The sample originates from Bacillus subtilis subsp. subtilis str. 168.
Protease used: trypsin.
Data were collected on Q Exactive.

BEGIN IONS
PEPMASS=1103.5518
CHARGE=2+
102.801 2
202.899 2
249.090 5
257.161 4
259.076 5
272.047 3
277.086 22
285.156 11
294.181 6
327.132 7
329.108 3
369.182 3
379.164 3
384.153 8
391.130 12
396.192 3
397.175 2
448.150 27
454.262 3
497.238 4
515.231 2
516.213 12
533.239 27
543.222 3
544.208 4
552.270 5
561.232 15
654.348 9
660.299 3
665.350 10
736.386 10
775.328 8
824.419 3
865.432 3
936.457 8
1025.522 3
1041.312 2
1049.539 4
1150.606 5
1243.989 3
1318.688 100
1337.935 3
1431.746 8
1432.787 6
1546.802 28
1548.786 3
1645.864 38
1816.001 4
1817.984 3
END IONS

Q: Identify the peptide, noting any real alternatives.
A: M(+15.99)ENGIVDLPATLAEALEEFK - almost certain

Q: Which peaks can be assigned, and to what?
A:
249.090  a2
259.076  b2-H2O
277.086  b2
285.156  int. NGI
294.181  y2
327.132  b3-CH4SO
384.153  b4-CH4SO
391.130  b3
448.150  b4
497.238  b5-CH4SO
533.239  a5
543.222  b5-H2O
544.208  b5-NH3
552.270  y4
561.232  b5
660.299  b6
665.350  y5
736.386  y6
775.328  b7
824.419  b8-CH4SO
865.432  y7
936.457  y8
1049.539  y9
1150.606  y10
1318.688  y12
1546.802  y14
1645.864  y15
1816.001  y17

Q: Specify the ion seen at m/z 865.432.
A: m/z 865.432 is labelled y7, which refers to the last 7 residues (EALEEFK), charge 1+.